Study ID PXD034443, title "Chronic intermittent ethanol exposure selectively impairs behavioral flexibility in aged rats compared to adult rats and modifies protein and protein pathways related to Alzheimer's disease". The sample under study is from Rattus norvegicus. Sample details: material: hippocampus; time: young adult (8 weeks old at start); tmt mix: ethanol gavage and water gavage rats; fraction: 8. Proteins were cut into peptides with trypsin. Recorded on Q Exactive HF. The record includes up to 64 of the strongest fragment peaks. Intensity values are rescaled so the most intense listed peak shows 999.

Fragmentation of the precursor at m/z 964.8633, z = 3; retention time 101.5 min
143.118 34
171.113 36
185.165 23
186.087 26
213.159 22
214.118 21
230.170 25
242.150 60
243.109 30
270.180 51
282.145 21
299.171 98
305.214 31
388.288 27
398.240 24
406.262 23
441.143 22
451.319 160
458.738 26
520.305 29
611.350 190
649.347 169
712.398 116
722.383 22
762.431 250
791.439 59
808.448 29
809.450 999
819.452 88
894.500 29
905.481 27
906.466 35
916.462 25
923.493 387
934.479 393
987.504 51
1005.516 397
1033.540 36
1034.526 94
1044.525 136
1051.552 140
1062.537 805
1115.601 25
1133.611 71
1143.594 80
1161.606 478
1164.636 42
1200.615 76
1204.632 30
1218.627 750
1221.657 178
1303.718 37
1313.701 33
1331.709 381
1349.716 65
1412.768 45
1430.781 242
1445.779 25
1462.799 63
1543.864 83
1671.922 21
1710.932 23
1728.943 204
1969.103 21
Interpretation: [TMTpro]-TNELGDAGVGLVLQGLQNPTC[Carbamidomethyl]K[TMTpro] (99%)
Theoretical neutral mass: 2891.5672 Da
Mass error: +0.3 ppm
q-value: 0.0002
Source protein: Ribonuclease inhibitor (Rnh1, P29315)
Organism: Rattus norvegicus
Precursor neutral mass: 2891.568 Da
Ion assignments:
| m/z | ion |
|---|---|
| 451.319 | y1 |
| 611.350 | y2 |
| 712.398 | y3 |
| 809.450 | y4 |
| 923.493 | y5 |
| 1051.552 | y6 |
| 1164.636 | y7 |
| 1221.657 | y8 |
| 1349.716 | y9 |
| 1462.799 | y10 |
| 406.262 | b1 |
| 520.305 | b2 |
| 649.347 | b3 |
| 762.431 | b4 |
| 819.452 | b5 |
| 934.479 | b6 |
| 1005.516 | b7 |
| 1062.537 | b8 |
| 1161.606 | b9 |
| 1218.627 | b10 |
| 1331.709 | b11 |
| 1430.781 | b12 |
| 1543.864 | b13 |
| 1671.922 | b14 |
| 1728.943 | b15 |
| 791.439 | y4-H2O |
| 905.481 | y5-H2O |
| 906.466 | y5-NH3 |
| 1033.540 | y6-H2O |
| 1034.526 | y6-NH3 |
| 1204.632 | y8-NH3 |
| 1445.779 | y10-NH3 |
| 916.462 | b6-H2O |
| 987.504 | b7-H2O |
| 1044.525 | b8-H2O |
| 1143.594 | b9-H2O |
| 1200.615 | b10-H2O |
| 1313.701 | b11-H2O |
| 1412.768 | b12-H2O |
| 1710.932 | b15-H2O |
| 1133.611 | a9 |
| 1303.718 | a11 |
| 143.118 | int. LG-CO |
| 171.113 | int. LG |
| 185.165 | int. LV-CO |
| 186.087 | int. QG |
| 213.159 | int. LV |
| 214.118 | int. GVG |
| 242.150 | int. LQ |
| 243.109 | int. QN |
| 270.180 | int. VGL |
| 299.171 | int. LQG |
| 398.240 | int. VLQG |
| 305.214 | whole tag |